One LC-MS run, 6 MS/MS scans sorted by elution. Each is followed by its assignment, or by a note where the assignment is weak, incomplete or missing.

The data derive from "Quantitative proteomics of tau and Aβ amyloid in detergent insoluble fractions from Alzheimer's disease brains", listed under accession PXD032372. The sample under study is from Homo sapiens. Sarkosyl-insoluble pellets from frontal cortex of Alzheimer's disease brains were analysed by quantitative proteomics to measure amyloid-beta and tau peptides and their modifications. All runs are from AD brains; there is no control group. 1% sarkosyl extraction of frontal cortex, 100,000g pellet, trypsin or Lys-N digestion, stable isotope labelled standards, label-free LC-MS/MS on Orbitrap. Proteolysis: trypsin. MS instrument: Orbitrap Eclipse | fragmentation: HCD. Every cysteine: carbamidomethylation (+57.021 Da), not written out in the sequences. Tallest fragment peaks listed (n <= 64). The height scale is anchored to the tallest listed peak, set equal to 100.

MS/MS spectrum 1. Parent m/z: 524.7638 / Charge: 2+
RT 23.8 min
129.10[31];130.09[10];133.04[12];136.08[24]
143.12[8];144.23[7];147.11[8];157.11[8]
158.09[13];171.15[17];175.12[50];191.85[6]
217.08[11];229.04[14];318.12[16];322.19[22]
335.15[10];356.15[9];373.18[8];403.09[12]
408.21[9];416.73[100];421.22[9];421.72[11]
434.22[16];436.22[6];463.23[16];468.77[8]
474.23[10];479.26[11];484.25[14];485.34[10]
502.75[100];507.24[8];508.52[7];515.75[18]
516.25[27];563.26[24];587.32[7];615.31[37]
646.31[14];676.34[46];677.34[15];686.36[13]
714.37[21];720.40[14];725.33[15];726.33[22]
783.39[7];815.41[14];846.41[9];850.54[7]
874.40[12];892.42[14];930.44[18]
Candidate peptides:
* TDRLEVCR	99%
Organism: Homo sapiens
Fragment matches: C(cam) immonium (133.04), y1-H2O (157.11), y1-NH3 (158.09), y1 (175.12), b2 (217.08), y2-NH3 (318.12), y2 (335.15), b3-NH3 (356.15), b3 (373.18), y6-NH3(2+) (408.21), y6(2+) (416.73), y3 (434.22), y7(2+) (474.23), prec-H2O(2+) (515.75), prec-NH3(2+) (516.25), y4 (563.26), b5 (615.31), y5 (676.34), b6 (714.37), y6-NH3 (815.41), a7 (846.41), b7 (874.40), y7-NH3 (930.44)

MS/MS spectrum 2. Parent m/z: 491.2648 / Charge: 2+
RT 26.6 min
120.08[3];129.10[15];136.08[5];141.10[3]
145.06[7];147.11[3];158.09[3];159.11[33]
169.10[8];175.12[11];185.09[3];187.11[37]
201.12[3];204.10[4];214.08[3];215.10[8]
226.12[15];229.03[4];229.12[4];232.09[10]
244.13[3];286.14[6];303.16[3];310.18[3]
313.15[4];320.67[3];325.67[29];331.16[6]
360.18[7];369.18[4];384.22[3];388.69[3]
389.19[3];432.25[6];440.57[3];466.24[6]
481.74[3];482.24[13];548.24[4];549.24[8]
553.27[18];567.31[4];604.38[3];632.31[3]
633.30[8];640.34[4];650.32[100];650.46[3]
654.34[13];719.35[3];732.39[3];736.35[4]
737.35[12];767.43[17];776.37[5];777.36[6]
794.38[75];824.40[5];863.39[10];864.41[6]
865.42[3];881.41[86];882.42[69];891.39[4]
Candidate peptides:
* VDLSEKYK	90%
Organism: Homo sapiens
Fragment matches: y1-H2O (129.10), Y immonium (136.08), y1 (147.11), a2 (187.11), b2 (215.10), y2 (310.18), y6(2+) (384.22), y4 (567.31), y5 (654.34), y6 (767.43), y7-NH3 (865.42)
Apparently also in the isolation window: VSGSPSSGFR, 2+, precursor 490.74. Ions: y1 (175.12), b3 (244.13), b4 (331.16), y4 (466.24), y5 (553.27), y6 (650.32), y7 (737.35), y8 (794.38), y9 (881.41)

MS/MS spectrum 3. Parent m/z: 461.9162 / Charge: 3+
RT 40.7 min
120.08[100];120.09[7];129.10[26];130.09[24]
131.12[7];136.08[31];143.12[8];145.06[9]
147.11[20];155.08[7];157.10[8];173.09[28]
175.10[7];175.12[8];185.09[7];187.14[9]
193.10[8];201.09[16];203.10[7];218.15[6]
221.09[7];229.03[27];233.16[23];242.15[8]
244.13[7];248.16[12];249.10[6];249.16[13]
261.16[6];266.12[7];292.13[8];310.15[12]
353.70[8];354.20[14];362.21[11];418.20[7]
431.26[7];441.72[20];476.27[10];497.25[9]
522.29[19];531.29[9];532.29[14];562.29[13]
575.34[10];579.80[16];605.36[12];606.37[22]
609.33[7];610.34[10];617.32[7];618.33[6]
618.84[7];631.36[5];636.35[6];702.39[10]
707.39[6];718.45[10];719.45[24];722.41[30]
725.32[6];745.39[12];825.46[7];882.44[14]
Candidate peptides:
* FLLQHQADVNAK	99%
Organism: Homo sapiens
Fragment matches: F immonium (120.08), y1-H2O (129.10), y1-NH3 (130.09), y1 (147.11), y2 (218.15), a2 (233.16), b2 (261.16), y4 (431.26), y8(2+) (441.72), y9-NH3(2+) (497.25), y10(2+) (562.29), y11-NH3(2+) (610.34), y6 (617.32), y11(2+) (618.84), y7 (745.39), y8 (882.44)

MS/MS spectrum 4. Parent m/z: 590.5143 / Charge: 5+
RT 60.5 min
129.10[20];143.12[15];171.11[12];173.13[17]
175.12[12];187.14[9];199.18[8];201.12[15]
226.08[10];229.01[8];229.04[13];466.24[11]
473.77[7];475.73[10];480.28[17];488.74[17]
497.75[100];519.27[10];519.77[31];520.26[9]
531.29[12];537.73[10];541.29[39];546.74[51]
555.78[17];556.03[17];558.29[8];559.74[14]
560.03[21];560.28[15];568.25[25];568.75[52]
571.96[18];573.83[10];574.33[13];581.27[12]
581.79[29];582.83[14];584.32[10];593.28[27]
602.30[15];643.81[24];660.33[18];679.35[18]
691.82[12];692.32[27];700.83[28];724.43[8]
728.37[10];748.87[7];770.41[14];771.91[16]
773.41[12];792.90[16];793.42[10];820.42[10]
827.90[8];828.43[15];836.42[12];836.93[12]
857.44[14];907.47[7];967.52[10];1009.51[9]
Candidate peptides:
* TPIKGPPVSSLSLASLNTGDNESVHSGKR	90%
Organism: Homo sapiens
Fragment matches: a2 (171.11), y1 (175.12), b10-H2O(2+) (473.77), b5-NH3 (480.28), b12-H2O(2+) (573.83), b12-H2O(2+)+i (574.33), b12(2+) (582.83), y5 (584.32), y11(2+) (593.28), y12(2+) (643.81), y13-H2O(2+) (691.82), y13-NH3(2+) (692.32), y13(2+) (700.83)

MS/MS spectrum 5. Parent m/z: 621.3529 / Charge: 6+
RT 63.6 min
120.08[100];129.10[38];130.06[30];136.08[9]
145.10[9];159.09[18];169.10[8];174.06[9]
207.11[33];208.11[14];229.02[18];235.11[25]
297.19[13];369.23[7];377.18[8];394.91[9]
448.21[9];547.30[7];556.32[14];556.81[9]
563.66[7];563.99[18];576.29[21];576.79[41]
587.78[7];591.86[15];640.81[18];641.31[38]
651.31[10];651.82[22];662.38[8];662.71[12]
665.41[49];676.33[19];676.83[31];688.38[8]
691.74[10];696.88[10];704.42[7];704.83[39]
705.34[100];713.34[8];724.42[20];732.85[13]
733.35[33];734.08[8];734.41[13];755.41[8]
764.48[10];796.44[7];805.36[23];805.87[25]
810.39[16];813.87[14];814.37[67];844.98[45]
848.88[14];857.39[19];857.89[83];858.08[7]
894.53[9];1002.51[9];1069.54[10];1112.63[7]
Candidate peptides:
* QPPAALAKPPGTPPSLGASPAKPPSPGAPALHVPAKPPR	60%
Fragment matches: b2-H2O (208.11), y3 (369.23), b4-NH3 (377.18), y11(3+) (394.91), b5-NH3 (448.21), b12-H2O(2+) (556.32), b12-NH3(2+) (556.81), y17(3+) (563.66), y11(2+) (591.86), b14(2+) (662.38), y6 (665.41), b15-H2O(2+) (696.88), y14(2+) (704.42), y23(3+) (734.08), y23(3+)+i (734.41), y7 (764.48), y16(2+) (796.44), y17(2+) (844.98), b12-NH3 (1112.63)

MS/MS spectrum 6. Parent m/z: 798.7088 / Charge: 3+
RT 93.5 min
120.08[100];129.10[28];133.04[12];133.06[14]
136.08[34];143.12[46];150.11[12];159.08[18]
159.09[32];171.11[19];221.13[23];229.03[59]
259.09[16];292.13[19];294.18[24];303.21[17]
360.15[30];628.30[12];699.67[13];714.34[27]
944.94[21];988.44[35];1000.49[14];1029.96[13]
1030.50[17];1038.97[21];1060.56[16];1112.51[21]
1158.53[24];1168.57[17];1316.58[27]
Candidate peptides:
* GIFTSGTWEEKSDEISFADFK	90%
Organism: Homo sapiens
Fragment matches: F immonium (120.08), y1-H2O (129.10), a2 (143.12), internal GT (159.08), W immonium (159.09), b2 (171.11), internal EE (259.09), y2 (294.18), y6 (714.34), y16(2+) (944.94), y17(2+) (988.44), y18-H2O(2+) (1029.96), y18(2+) (1038.97), y19(2+) (1112.51), y10 (1158.53)